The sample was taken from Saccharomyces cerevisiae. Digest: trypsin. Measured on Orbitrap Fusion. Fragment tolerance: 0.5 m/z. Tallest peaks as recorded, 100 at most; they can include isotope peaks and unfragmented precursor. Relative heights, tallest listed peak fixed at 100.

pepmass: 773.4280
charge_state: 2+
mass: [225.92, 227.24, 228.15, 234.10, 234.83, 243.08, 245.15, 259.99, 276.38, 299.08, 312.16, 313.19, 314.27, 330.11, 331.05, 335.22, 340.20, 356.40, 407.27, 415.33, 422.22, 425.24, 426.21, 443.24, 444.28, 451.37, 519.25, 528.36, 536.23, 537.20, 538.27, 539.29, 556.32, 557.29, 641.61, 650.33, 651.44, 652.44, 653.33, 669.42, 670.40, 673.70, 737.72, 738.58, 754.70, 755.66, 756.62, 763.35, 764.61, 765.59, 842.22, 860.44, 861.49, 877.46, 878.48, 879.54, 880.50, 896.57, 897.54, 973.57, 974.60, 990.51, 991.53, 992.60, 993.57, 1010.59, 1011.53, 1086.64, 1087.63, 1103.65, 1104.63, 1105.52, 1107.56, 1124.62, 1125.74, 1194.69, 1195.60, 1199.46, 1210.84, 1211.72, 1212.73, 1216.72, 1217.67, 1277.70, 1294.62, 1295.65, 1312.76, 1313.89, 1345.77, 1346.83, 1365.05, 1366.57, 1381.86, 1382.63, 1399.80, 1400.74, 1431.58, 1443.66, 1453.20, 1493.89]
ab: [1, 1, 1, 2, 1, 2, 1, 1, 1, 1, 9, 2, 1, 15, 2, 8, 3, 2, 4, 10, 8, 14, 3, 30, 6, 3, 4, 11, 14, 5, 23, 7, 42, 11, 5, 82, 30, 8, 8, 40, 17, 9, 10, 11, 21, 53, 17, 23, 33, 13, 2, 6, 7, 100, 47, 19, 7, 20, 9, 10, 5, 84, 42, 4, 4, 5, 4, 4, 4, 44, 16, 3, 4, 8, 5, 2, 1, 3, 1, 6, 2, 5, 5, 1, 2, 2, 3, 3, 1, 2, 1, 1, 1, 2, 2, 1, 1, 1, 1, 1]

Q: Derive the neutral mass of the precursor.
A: 1544.841 Da, found by subtracting 1.00728 from the m/z and multiplying the difference by 2.

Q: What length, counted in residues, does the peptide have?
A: A total of 14 residues.

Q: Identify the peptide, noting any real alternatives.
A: LSEIILNINNSTSK (confidence 0.99)

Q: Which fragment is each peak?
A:
m/z 234.10: y(2)
m/z 312.16: b(3)-H2O
m/z 330.11: b(3)
m/z 335.22: y(3)
m/z 415.33: a(4)
m/z 422.22: y(4)
m/z 425.24: b(4)-H2O
m/z 443.24: b(4)
m/z 444.28: b(4)+i
m/z 519.25: y(5)-NH3
m/z 528.36: a(5)
m/z 536.23: y(5)
m/z 537.20: y(5)+i
m/z 538.27: b(5)-H2O
m/z 556.32: b(5)
m/z 557.29: b(5)+i
m/z 650.33: y(6)
m/z 651.44: y(6)+i
m/z 669.42: b(6)
m/z 670.40: b(6)+i
m/z 673.70: y(12)²⁺
m/z 763.35: y(7)
m/z 764.61: prec-H2O²⁺
m/z 860.44: y(8)-NH3
m/z 877.46: y(8)
m/z 878.48: y(8)+i
m/z 896.57: b(8)
m/z 897.54: b(8)+i
m/z 973.57: y(9)-NH3
m/z 974.60: y(9)-NH3+i
m/z 990.51: y(9)
m/z 991.53: y(9)+i
m/z 1010.59: b(9)
m/z 1011.53: b(9)+i
m/z 1086.64: y(10)-NH3
m/z 1103.65: y(10)
m/z 1104.63: y(10)+i
m/z 1107.56: b(10)-NH3
m/z 1124.62: b(10)
m/z 1125.74: b(10)+i
m/z 1194.69: b(11)-NH3
m/z 1195.60: b(11)-NH3+i
m/z 1211.72: b(11)
m/z 1212.73: b(11)+i
m/z 1216.72: y(11)
m/z 1312.76: b(12)
m/z 1313.89: b(12)+i

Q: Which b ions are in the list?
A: b3, b4, b5, b6, b8, b9, b10, b11 and b12.

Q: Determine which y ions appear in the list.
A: y2, y3, y4, y5, y6, y7, y8, y9, y10, y11 and y12.